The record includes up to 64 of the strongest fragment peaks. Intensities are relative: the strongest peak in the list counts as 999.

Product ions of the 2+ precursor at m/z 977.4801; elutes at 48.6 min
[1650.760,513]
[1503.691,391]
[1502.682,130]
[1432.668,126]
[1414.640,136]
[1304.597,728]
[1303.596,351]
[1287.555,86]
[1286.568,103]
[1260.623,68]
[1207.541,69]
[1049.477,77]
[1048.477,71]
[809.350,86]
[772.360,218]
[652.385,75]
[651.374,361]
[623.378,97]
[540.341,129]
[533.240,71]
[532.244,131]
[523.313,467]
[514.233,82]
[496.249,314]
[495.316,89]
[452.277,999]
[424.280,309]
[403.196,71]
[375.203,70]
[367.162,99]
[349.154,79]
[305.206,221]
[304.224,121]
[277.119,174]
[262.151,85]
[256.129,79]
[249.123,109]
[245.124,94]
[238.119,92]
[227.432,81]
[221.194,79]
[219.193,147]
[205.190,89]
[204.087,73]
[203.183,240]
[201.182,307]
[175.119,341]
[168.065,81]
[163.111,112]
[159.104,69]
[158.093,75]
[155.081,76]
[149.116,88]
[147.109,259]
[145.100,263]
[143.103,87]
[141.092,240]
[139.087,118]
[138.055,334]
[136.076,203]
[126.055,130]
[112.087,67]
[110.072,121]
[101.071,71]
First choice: [iTRAQ8plex]-FAQPGTFEFEYASR (confident)
Formula: C84[13C]7H128N21[15N]O26 | Precursor error: -6.1 ppm | Matched intensity: 43% | Cleavages seen: 8 of 13 | Source protein: Paraspeckle component 1 (PSPC1, A0A452EWV1) | Organism: Capra hircus | Observed mass: 1952.946 Da | Order not fixed by the main ion series: P4-T6, F7-E8, F9-E10, Y11-A12
Fragment ions:
- 101.071: imm. Q
- 112.087: imm. R-NH3
- 136.076: imm. Y
- 158.093: y1-NH3+
- 175.119: y1+
- 238.119: internal PGT-H2O
- 245.124: y2-NH3+
- 256.129: internal PGT
- 262.151: y2+
- 403.196: internal PGTF
- 424.280: a1+
- 452.277: b1+
- 495.316: a2+
- 496.249: y4+
- 523.313: b2+
- 623.378: a3+
- 651.374: b3+
- 772.360: y6+
- 1048.477: y8+
- 1049.477: y8+ isotope
- 1286.568: y11-NH3+
- 1303.596: y11+
- 1414.640: y12-NH3+
- 1502.682: y13+

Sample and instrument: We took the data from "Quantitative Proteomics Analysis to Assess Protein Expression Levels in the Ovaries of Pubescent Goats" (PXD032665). Sample origin: Capra hircus. Sample conditions: strain: Anhui white goat; material: ovary; itraq mix: prepubertal and pubertal ovaries. Protease: trypsin. Data acquired on Q Exactive HF.